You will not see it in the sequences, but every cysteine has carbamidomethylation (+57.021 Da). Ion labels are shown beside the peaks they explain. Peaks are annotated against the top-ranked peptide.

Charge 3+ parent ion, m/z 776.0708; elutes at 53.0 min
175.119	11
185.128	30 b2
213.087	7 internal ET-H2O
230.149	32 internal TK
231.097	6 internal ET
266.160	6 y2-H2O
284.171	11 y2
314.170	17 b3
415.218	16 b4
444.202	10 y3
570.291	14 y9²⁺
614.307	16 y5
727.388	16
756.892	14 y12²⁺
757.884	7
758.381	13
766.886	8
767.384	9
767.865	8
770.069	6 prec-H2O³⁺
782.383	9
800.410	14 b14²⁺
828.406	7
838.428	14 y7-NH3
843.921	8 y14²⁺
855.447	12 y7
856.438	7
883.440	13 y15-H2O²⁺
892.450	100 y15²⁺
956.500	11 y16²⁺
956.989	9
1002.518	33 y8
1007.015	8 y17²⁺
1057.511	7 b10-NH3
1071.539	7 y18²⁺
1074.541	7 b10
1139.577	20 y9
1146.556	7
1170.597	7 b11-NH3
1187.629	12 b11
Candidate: ALETKPSSPYLHFQIGLCHK
ID confidence: 99%
PTMs: only the fixed ones; Molecular formula: C106H164N28O29S; Precursor error: -1.5 ppm; Matched intensity: 80%; Backbone bonds with an ion: 14 of 19; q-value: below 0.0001; Species: Mus musculus; Precursor neutral mass: 2325.191 Da; Order not fixed by the main ion series: A1-L2, P9-Y10, G16-L17, H19-K20

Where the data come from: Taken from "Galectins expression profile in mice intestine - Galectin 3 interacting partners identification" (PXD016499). Species of origin: Mus musculus. The study asks whether glycolipid- and galectin-driven (GL-Lect) endocytosis operates in mouse intestinal enterocytes. Galectins in jejunum enterocyte lysates were enriched with lactose beads and identified by MS. His-tagged galectin-3 bound to jejunum (versus PBS alone) was pulled down with Ni-NTA to identify its binding partners. Sample conditions: strain: C57BL/6; material: jejunum enterocytes. The proteins underwent trypsin digestion. Fragmentation type: HCD.